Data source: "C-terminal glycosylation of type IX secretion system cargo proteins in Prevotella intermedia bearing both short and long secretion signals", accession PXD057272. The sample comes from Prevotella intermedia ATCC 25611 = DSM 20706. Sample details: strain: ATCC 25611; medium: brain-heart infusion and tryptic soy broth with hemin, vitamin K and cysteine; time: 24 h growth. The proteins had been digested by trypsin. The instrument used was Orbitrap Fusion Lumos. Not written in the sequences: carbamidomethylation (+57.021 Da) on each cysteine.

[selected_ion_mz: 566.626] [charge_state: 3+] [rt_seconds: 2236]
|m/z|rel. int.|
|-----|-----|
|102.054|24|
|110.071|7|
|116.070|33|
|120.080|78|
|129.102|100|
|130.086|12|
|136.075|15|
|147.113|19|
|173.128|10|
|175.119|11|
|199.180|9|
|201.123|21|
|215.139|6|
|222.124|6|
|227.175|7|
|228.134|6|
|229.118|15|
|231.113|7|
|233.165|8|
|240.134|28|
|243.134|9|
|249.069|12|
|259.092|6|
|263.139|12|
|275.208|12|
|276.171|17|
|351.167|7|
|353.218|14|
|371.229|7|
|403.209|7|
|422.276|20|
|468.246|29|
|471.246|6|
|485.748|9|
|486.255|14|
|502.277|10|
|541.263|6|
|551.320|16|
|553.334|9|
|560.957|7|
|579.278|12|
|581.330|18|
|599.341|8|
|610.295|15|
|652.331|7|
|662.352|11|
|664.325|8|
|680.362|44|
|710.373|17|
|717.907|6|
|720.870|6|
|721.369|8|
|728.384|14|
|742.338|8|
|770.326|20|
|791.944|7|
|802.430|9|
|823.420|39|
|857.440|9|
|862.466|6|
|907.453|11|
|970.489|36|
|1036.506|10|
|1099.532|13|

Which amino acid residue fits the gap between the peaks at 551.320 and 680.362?
Taking the difference yields 129.042, in agreement with glutamate (E), residue mass 129.043.

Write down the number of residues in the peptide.
It contains 13 residues.

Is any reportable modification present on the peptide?
Yes. The peptide carries the following: methylation on E8.

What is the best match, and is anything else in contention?
EKLDIEFE[+14.0157]EEFKK
Probability: 0.90

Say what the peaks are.
mz,ion
102.054,a1
120.080,imm F
129.102,y1-H2O
130.086,y1-NH3
147.113,y1
201.123,LD-CO internal
215.139,IE-CO internal
229.118,LD internal
240.134,b2-H2O
243.134,IE internal
259.092,EE internal
275.208,y2
276.171,FK internal
353.218,b3-H2O
371.229,b3
403.209,y6-H2O++
422.276,y3
468.246,b4-H2O
471.246,LDIE internal
485.748,y7++
486.255,b4
541.263,y8-H2O++
551.320,y4
560.957,precursor-NH3+++
581.330,b5-H2O
599.341,b5
662.352,y5-H2O
664.325,y10++
680.362,y5
710.373,b6-H2O
720.870,y11++
721.369,y11++ M+1
728.384,b6
823.420,y6
857.440,b7-H2O
970.489,y7
1099.532,y8

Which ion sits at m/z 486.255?
The identity of the m/z 486.255 peak is b4: the first 4 residues (EKLD), charge 1+.